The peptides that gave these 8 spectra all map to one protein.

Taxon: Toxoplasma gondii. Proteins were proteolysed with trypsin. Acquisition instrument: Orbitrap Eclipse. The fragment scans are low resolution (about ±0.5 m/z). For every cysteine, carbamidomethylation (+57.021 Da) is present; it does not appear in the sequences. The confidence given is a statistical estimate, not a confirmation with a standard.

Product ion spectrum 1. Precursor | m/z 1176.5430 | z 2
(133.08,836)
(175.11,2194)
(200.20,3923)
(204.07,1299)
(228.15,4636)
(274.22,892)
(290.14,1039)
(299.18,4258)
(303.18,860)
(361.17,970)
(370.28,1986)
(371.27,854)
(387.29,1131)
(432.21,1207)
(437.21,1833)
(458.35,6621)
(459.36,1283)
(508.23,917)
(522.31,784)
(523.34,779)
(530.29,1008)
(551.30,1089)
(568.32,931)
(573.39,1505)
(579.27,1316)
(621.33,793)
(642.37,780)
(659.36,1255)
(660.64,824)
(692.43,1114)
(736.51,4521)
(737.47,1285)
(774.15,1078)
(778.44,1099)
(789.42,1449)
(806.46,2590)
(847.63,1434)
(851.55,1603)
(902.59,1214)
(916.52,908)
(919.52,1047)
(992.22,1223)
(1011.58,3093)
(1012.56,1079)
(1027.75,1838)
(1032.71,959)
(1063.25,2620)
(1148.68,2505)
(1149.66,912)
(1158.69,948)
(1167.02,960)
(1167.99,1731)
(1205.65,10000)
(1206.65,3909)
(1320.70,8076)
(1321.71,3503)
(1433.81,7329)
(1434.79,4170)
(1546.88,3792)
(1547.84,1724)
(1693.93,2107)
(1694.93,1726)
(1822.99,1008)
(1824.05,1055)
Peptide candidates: {"NIAACEFIIDGHCDYDALVR": "99%"}
Identified fragments:
mz,ion
175.11,y1
200.20,a2
228.15,b2
274.22,y2
299.18,b3
370.28,b4
387.29,y3
458.35,y4
459.36,y4 iso1
530.29,b5
573.39,y5
642.37,b6-NH3
659.36,b6
736.51,y6
737.47,y6 iso1
774.15,y13 2+
778.44,a7
789.42,b7-NH3
806.46,b7
847.63,y14 2+
851.55,y7
902.59,b8-NH3
919.52,b8
992.22,y16 2+
1011.58,y8
1012.56,y8 iso1
1027.75,y17 2+
1032.71,b9
1063.25,y18 2+
1148.68,y9
1149.66,y9 iso1
1205.65,y10
1206.65,y10 iso1
1320.70,y11
1321.71,y11 iso1
1433.81,y12
1434.79,y12 iso1
1546.88,y13
1547.84,y13 iso1
1693.93,y14
1694.93,y14 iso1
1822.99,y15
1824.05,y15 iso1

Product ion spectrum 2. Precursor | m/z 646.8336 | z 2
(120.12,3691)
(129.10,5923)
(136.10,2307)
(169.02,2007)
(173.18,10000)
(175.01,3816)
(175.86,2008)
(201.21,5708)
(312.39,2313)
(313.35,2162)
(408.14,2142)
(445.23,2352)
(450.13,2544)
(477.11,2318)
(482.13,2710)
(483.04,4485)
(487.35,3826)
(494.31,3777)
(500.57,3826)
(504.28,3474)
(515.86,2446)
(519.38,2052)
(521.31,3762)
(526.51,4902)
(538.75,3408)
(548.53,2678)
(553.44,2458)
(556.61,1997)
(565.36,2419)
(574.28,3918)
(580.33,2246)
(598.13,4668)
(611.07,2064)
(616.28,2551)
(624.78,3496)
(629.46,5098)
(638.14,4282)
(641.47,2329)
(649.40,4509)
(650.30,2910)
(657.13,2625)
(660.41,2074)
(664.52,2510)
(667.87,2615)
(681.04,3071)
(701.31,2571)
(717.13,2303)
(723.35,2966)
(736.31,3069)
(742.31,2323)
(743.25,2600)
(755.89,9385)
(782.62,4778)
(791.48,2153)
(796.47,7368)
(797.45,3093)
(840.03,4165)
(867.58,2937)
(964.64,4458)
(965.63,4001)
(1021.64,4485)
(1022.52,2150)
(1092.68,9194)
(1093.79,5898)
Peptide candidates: {"TVAGPAFQATSSR": "99%"}
Identified fragments:
mz,ion
120.12,imm. F
173.18,a2
201.21,b2
483.04,y9 2+
521.31,y5
638.14,parent-H2O 2+
649.40,y6
796.47,y7
797.45,y7 iso1
867.58,y8
964.64,y9
1021.64,y10
1022.52,y10 iso1
1092.68,y11
1093.79,y11 iso1

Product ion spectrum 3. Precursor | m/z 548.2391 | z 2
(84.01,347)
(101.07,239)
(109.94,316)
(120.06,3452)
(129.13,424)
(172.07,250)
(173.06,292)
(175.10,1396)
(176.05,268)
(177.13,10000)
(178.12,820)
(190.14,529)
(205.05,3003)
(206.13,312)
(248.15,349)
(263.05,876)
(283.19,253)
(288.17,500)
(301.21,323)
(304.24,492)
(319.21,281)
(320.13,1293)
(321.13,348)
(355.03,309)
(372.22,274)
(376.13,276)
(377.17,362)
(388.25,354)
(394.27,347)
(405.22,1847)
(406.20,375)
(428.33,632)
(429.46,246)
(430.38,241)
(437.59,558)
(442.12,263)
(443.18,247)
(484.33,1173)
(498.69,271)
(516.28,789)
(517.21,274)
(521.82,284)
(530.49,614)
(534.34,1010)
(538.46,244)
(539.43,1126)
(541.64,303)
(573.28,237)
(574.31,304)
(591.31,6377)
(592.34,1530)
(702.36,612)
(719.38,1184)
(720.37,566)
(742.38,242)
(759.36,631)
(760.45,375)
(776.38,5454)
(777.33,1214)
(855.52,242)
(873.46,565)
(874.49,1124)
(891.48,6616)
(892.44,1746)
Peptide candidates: {"GFDGQGETER": "99%"}
Identified fragments:
mz,ion
120.06,imm. F
175.10,y1
177.13,a2
205.05,b2
304.24,y2
320.13,b3
377.17,b4
388.25,y3-NH3
405.22,y3
406.20,y3 iso1
516.28,y4-H2O
534.34,y4
539.43,parent-H2O 2+
573.28,y5-H2O
574.31,y5-NH3
591.31,y5
592.34,y5 iso1
702.36,y6-NH3
719.38,y6
720.37,y6 iso1
759.36,y7-NH3
760.45,y7-NH3 iso1
776.38,y7
777.33,y7 iso1
873.46,y8-H2O
891.48,y8
892.44,y8 iso1

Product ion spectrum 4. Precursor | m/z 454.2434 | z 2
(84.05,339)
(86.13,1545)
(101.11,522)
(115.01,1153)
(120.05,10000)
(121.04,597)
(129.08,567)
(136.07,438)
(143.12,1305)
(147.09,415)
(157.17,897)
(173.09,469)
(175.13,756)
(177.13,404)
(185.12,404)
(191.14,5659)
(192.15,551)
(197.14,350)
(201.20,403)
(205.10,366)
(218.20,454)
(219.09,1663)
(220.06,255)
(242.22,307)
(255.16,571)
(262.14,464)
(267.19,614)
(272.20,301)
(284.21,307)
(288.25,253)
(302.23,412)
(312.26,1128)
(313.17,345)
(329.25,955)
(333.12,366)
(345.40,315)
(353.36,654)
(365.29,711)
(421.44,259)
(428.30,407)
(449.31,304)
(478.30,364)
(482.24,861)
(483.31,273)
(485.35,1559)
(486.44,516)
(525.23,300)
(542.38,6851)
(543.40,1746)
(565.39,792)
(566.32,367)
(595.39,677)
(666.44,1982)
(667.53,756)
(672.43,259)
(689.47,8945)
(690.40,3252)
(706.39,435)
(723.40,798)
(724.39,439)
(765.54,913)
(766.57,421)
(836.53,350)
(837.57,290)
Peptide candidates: {"AFFGGVGPR": "99%"}
Identified fragments:
mz,ion
120.05,imm. F
157.17,y1-H2O
175.13,y1
191.14,a2
201.20,b2-H2O
219.09,b2
255.16,y2-NH3
272.20,y2
312.26,y3-NH3
329.25,y3
428.30,y4
485.35,y5
486.44,y5 iso1
542.38,y6
543.40,y6 iso1
672.43,y7-NH3
689.47,y7
690.40,y7 iso1
836.53,y8

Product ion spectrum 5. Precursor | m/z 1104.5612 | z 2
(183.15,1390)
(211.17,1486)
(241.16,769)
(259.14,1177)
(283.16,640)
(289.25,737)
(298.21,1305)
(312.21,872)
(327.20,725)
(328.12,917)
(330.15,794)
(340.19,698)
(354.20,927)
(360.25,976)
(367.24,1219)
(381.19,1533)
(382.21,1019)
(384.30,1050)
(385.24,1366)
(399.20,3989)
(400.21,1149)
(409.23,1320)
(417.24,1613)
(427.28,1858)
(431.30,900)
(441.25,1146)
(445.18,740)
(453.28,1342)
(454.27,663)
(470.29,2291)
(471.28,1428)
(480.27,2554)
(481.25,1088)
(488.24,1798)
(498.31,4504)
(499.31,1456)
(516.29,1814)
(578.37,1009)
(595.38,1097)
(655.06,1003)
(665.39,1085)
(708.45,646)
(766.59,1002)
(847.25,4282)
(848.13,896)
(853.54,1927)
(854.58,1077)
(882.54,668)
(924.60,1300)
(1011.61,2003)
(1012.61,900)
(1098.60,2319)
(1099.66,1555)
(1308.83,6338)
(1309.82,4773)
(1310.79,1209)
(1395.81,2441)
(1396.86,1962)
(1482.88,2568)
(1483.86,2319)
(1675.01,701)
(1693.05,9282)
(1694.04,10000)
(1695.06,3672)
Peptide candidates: {"ASGGGSVPLSSPLSSASTSFAAAAK": "99%"}
Identified fragments:
mz,ion
289.25,y3
312.21,b5-H2O
330.15,b5
360.25,y4
399.20,b6-H2O
400.21,b6-H2O iso1
417.24,b6
431.30,y5
488.24,a7
498.31,b7-H2O
499.31,b7-H2O iso1
516.29,b7
578.37,y6
595.38,b8-H2O
655.06,y14 2+
665.39,y7
708.45,b9-H2O
766.59,y8
847.25,y18 2+
853.54,y9
854.58,y9 iso1
882.54,b11-H2O
924.60,y10
1011.61,y11
1012.61,y11 iso1
1098.60,y12
1099.66,y12 iso1
1308.83,y14
1309.82,y14 iso1
1395.81,y15
1396.86,y15 iso1
1482.88,y16
1483.86,y16 iso1
1675.01,y18-H2O
1693.05,y18
1694.04,y18 iso1

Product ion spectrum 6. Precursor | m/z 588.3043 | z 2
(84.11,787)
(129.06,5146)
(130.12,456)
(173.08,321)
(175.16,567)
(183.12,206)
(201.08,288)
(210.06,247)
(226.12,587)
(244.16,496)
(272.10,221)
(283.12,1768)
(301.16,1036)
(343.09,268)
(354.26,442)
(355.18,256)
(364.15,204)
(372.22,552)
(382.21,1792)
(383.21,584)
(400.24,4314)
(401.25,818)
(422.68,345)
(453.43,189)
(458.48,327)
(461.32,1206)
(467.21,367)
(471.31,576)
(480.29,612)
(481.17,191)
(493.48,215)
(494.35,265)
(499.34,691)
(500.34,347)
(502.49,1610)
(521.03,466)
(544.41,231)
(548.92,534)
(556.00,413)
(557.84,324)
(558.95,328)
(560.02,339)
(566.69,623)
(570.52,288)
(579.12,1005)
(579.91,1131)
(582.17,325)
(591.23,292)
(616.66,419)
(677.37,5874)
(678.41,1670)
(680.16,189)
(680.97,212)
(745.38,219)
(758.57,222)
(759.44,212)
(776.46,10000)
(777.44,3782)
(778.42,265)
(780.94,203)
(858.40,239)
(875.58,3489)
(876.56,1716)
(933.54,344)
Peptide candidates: {"GDKVVSESQAR": "99%"}
Identified fragments:
mz,ion
173.08,b2
175.16,y1
283.12,b3-H2O
301.16,b3
372.22,a4
382.21,b4-H2O
400.24,b4
401.25,b4 iso1
461.32,y4
471.31,a5
499.34,b5
502.49,y9 2+
579.12,parent-H2O 2+
677.37,y6
678.41,y6 iso1
776.46,y7
777.44,y7 iso1
875.58,y8
876.56,y8 iso1

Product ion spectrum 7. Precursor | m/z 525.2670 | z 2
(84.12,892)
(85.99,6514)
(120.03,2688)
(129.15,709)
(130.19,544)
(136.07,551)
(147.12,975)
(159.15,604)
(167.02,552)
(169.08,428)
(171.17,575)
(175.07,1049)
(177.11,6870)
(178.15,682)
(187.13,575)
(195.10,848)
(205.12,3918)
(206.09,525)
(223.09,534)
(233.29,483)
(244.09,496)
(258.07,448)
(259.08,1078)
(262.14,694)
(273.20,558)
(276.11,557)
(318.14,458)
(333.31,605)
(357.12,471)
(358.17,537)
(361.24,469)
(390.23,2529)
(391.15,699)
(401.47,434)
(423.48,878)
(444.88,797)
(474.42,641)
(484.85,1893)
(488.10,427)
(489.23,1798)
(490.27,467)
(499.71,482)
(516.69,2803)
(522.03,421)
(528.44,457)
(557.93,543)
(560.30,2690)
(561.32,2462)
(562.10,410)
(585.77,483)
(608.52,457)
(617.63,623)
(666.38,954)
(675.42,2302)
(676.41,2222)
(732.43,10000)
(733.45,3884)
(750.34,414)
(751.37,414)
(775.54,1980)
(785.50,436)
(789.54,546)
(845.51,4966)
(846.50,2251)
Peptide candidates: {"GFLGDAVGGEK": "99%"}
Identified fragments:
mz,ion
85.99,imm. L/I
120.03,imm. F
129.15,y1-H2O
147.12,y1
177.11,a2
187.13,b2-H2O
205.12,b2
259.08,y2-NH3
276.11,y2
318.14,b3
333.31,y3
357.12,b4-H2O
390.23,y4
391.15,y4 iso1
423.48,y9 2+
489.23,y5
490.27,b5
560.30,y6
561.32,b6
675.42,y7
732.43,y8
733.45,y8 iso1
845.51,y9
846.50,y9 iso1

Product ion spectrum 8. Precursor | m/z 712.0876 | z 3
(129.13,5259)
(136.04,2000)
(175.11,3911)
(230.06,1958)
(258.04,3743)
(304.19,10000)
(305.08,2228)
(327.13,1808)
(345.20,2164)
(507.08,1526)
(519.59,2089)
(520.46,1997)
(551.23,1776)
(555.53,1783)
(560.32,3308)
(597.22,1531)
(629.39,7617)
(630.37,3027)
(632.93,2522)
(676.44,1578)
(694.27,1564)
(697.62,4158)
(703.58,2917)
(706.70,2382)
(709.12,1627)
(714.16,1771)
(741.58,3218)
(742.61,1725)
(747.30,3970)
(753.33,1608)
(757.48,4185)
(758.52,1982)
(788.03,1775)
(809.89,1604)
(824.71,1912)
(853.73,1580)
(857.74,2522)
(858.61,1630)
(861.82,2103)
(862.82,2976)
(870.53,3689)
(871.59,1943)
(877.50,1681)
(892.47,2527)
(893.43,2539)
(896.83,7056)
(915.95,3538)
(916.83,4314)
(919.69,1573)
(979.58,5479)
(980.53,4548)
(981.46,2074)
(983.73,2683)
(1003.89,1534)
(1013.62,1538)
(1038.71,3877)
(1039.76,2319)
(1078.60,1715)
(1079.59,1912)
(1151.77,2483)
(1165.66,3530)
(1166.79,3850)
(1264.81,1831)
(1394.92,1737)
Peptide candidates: {"KGLLTEVPAELLLKPLDER": "99%"}
Identified fragments:
mz,ion
175.11,y1
304.19,y2
629.39,y5
630.37,y5 iso1
632.93,b12 2+
697.62,y12 2+
741.58,b7
742.61,b7 iso1
747.30,y13 2+
757.48,y6
758.52,y6 iso1
870.53,y7
871.59,y7 iso1
915.95,b17 2+
983.73,y8
1003.89,y18 2+
1038.71,b10
1039.76,b10 iso1
1151.77,b11
1264.81,b12

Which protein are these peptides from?
Uncharacterized protein (TGME49_263200, S8GMF3).

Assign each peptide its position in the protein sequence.
NIAACEFIIDGHCDYDALVR (202-221), KGLLTEVPAELLLKPLDER (244-262), ASGGGSVPLSSPLSSASTSFAAAAK (466-490), GFLGDAVGGEK (550-560), TVAGPAFQATSSR (746-758), AFFGGVGPR (814-822), GFDGQGETER (982-991), GDKVVSESQAR (1040-1050).

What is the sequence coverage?
Coverage = 118/1082 residues = 11%.